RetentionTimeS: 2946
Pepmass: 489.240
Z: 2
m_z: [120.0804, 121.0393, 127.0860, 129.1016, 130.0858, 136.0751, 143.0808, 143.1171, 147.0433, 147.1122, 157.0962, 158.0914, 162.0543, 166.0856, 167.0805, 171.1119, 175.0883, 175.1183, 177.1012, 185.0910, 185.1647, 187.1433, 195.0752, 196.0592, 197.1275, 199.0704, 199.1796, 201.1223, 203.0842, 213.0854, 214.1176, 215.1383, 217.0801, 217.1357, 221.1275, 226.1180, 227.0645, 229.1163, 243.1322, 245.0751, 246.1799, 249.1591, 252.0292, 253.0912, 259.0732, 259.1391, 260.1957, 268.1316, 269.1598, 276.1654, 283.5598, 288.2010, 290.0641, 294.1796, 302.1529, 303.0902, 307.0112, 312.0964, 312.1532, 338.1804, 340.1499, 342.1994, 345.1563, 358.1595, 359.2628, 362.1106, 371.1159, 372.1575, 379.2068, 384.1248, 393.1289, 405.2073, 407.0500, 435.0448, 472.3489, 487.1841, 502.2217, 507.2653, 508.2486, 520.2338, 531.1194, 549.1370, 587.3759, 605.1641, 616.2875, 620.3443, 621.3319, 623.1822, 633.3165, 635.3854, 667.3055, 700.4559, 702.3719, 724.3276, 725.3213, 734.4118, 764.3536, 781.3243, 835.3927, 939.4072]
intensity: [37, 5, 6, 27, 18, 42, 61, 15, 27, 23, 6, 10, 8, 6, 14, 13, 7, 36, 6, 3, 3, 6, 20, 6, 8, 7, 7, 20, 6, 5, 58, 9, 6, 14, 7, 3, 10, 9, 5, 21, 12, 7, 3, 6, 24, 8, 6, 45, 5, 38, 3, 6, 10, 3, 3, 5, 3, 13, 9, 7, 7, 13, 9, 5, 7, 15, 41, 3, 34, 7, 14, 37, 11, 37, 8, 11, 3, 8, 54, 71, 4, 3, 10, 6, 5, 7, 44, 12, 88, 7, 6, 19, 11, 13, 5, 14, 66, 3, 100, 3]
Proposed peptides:
1. [+43.0058]-VAMIDETR | 99%
Formula: C39H68N12O15S | Intensity explained: 37% | Bonds covered: 7 of 7 | Source protein: MICOS complex subunit MIC60 (IMMT, Q16891) | Location: 645-652 | Residues the ladder does not order: none
Fragment ions:
| m/z | ion |
|---|---|
| 143.08 | b1 |
| 158.09 | y1-NH3 |
| 175.12 | y1 |
| 214.12 | b2 |
| 259.14 | y2-NH3 |
| 276.17 | y2 |
| 340.15 | internal-IDE-H2O |
| 345.16 | b3 |
| 358.16 | internal-IDE |
| 405.21 | y3 |
| 502.22 | y4-H2O |
| 520.23 | y4 |
| 616.29 | y5-NH3 |
| 633.32 | y5 |
| 764.35 | y6 |
| 835.39 | y7 |

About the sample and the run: Species: Homo sapiens. Protease for the digest: trypsin. The data were collected using HCD fragmentation.